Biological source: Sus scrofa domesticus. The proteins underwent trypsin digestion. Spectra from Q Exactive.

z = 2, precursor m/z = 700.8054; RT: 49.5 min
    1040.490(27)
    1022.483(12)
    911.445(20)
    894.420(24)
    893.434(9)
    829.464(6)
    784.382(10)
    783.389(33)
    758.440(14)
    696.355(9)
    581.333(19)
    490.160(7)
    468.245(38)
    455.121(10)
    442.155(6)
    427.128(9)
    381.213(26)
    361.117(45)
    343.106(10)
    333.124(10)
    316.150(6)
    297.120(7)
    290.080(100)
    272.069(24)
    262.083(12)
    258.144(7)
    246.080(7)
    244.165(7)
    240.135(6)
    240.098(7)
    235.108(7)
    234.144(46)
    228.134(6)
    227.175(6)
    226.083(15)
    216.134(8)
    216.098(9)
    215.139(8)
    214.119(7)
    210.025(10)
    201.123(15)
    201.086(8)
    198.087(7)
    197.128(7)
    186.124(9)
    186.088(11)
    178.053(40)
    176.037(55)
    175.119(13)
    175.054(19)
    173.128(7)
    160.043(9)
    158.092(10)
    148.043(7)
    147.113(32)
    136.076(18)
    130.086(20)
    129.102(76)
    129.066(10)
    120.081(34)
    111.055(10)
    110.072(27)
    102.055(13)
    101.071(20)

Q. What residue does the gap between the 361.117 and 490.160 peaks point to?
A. The match is glutamate (E): gap 129.043, residue mass 129.043.

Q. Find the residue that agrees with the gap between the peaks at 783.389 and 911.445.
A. The spacing of 128.056 matches glutamine (Q), whose residue mass is 128.059.

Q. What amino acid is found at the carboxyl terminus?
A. That is lysine (K).

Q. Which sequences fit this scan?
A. {"(+27.99)-M(+15.99)NAEQSDLSFSK": "90%"}

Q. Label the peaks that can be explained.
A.
ion	m/z
Imm-Q	101.071
Imm-E	102.055
Imm-F	120.081
y1-18	129.102
y1-17	130.086
y1	147.113
a1	148.043
internal NA-28	158.092
internal LS-28	173.128
b1	176.037
internal NA	186.088
internal QS-18	198.087
internal AE	201.086
internal LS	201.123
internal QS	216.098
y2-18	216.134
b2-64	226.083
y2	234.144
internal SF	235.108
a2	262.083
b2-18	272.069
b2	290.080
b3-64	297.120
internal SDL	316.150
a3	333.124
b3-18	343.106
b3	361.117
y3	381.213
y4	468.245
b4	490.160
y5	581.333
y6	696.355
y7	783.389
y8-18	893.434
y8-17	894.420
y8	911.445
y9-18	1022.483
y9	1040.490

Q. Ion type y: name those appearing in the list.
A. y1, y2, y3, y4, y5, y6, y7, y8 and y9.

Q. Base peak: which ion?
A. The peak at m/z 290.080 belongs to b2, i.e. the first 2 residues (MN), charge 1+.

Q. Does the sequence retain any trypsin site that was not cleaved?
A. No.

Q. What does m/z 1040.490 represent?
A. The peak at m/z 1040.490 belongs to y9, i.e. the last 9 residues (EQSDLSFSK), charge 1+.